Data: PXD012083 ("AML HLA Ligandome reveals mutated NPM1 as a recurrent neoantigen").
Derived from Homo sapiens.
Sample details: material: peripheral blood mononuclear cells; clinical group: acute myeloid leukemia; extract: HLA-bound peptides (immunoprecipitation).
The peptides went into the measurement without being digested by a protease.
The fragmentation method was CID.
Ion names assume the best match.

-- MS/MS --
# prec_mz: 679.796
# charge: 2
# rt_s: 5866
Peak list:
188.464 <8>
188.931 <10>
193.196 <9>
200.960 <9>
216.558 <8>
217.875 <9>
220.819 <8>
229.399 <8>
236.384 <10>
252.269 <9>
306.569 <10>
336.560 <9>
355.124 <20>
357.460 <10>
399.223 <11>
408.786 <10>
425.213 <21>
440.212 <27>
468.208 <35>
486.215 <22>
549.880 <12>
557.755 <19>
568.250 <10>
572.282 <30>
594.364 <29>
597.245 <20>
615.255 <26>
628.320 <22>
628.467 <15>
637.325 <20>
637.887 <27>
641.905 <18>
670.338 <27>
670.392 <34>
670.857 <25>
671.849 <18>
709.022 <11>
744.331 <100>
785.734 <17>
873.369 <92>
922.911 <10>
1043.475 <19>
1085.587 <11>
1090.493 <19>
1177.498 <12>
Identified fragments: 425.213 y_3; 572.282 y_4; 744.331 y_6; 873.369 y_7; 1043.475 y_9; 557.755 y_10^2; 486.215 b_5; 615.255 b_6; 1090.493 b_10; 1177.498 b_11; 355.124 b_4-H2O; 468.208 b_5-H2O; 597.245 b_6-H2O
Proposed sequence: EDAGLEGDFRSY
Probability: 99%
Close rivals: none found
PTMs: none | Elemental formula: C58H83N15O23 | Calculated mass: 1357.5786 Da | Bonds covered: 8 of 11 | Neutral mass: 1357.577 Da